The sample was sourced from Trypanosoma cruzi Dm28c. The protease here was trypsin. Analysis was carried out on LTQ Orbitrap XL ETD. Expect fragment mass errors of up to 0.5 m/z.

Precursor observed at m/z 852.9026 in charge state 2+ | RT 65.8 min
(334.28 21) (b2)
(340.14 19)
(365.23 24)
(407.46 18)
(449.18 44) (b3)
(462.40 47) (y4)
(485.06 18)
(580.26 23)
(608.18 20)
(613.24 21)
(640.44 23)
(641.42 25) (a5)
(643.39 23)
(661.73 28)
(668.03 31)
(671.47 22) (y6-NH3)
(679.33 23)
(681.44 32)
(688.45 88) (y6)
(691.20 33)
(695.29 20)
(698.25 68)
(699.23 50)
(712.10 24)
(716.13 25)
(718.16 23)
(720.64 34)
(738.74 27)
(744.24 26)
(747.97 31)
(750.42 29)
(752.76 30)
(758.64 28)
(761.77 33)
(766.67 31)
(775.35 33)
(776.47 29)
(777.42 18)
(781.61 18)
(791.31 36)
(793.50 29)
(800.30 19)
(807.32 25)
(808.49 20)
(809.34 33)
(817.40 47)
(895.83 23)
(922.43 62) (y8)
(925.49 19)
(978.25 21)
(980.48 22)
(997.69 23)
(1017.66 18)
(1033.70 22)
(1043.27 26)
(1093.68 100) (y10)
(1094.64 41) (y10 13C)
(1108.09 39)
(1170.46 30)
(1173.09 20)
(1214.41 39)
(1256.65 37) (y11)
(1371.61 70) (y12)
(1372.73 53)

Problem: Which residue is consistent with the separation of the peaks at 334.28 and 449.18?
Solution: The gap is 114.90, which matches aspartate (D), residue mass 115.03.

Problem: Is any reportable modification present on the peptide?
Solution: No, none.

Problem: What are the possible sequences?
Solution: FWDYGNSFLLEASR
Est. probability: 99%

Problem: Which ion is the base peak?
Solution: Assignment for m/z 1093.68: y10, i.e. the last 10 residues (GNSFLLEASR), charge 1+.

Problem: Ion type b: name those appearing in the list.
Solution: b2 and b3.

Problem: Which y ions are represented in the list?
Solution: y4, y6, y8, y10, y11 and y12.

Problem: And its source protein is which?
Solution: Putative 2-aminoethylphosphonate:pyruvateaminotransferase-likeprotein,putative (TCDM_03984, V5DIW5), residues 110 to 123.